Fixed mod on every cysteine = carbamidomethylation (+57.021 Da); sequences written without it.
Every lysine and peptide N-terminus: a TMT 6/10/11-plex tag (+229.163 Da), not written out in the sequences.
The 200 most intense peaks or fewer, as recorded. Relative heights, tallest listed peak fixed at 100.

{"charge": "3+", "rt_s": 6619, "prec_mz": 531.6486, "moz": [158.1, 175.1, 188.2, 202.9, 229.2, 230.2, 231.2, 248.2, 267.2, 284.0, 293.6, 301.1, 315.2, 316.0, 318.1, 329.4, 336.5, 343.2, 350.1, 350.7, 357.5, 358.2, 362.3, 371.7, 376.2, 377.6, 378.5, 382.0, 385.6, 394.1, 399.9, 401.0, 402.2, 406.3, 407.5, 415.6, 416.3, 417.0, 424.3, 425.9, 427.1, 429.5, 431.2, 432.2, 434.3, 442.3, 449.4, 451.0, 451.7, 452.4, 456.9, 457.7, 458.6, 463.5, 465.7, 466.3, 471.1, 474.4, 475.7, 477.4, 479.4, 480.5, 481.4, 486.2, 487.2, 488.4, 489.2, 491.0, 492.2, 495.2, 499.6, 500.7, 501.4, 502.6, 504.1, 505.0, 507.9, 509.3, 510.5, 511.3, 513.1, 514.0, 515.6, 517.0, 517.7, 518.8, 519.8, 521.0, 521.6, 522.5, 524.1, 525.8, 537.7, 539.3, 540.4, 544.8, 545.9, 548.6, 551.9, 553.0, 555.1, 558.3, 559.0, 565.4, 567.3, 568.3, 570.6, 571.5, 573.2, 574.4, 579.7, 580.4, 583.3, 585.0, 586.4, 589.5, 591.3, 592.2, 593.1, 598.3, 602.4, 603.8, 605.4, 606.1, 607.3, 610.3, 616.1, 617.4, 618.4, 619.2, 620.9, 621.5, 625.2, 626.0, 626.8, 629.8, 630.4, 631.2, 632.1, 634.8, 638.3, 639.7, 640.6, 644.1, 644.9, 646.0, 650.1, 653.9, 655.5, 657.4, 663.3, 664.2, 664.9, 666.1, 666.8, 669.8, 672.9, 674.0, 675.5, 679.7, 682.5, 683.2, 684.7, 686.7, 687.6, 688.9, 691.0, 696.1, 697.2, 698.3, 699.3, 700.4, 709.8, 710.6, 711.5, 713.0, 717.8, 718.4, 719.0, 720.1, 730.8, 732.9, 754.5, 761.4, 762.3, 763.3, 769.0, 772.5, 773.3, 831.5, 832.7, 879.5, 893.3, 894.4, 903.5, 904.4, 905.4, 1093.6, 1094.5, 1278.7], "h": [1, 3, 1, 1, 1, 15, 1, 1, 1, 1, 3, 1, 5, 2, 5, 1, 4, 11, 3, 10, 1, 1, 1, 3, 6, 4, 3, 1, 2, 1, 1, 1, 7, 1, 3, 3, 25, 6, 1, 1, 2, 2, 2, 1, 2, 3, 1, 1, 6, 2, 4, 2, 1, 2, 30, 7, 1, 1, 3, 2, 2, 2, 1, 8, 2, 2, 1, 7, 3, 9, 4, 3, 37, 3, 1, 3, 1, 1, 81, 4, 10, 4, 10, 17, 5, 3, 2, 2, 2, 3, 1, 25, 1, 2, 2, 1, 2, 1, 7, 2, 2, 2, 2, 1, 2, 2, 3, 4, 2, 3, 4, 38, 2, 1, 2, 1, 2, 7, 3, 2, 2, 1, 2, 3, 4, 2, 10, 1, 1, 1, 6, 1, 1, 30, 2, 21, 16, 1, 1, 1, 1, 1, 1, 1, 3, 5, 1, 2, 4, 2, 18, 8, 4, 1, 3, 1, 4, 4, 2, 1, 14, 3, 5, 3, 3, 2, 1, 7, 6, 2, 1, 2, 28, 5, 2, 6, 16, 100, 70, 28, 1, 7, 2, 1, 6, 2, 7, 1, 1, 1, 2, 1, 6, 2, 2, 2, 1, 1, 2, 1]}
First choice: IKMVATGVCR 99%
Formula: C63[13C]8H127N17[15N]2O17S2
Error: -4.3 ppm
Matched intensity: 30%
Precursor neutral mass: 1591.924 Da
Order taken from the database: T6-G7
Fragment matches:
580.4,b7++
501.4,b5++
465.7,b4++
626.0,y9++
709.8,b9++
416.3,y3-H2O or b3++
525.8,precursor-H2O+++
629.8,b8++
663.3,y6
682.5,b2-H2O
343.2,b1
350.7,b2++
664.2,y6 isotope
592.2,y5
893.3,y8
762.3,y7
315.2,a1
175.1,y1
593.1,y5 isotope
763.3,y7 isotope
894.4,y8 isotope

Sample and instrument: The sample originates from Rattus norvegicus. The sample: strain: Han Wistar (RjHan:WI); time: 12 weeks on diet; diet: CDAA and CSAA animals mixed in one TMT plex. Proteins were digested with trypsin. These are CID spectra acquired on Orbitrap Fusion Lumos. Low-resolution MS/MS; allow 0.5 m/z on fragment masses.